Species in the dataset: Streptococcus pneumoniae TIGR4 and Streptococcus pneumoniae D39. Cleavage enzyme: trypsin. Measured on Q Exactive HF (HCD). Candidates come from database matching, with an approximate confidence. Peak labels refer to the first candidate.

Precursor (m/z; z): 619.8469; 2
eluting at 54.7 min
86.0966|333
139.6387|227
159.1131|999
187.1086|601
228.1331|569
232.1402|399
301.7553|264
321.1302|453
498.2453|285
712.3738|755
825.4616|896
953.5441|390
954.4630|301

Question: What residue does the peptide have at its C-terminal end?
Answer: Arginine (R)

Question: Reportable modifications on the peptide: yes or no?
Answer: No.

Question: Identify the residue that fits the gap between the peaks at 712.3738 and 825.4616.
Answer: The step is 113.0878; leucine or isoleucine (L/I) has residue mass 113.0841 and matches it.

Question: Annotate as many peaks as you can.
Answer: 232.1402 (y2 +GR) | 498.2453 (y4 +HE) | 712.3738 (y6 +TI) | 825.4616 (y7 +L) | 187.1086 (b2 +SV) | 159.1131 (a2) | 228.1331 (internal VQ) | 86.0966 (Imm-L/I)

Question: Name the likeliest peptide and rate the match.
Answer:
#1 SVVQLTIHEGR [99%]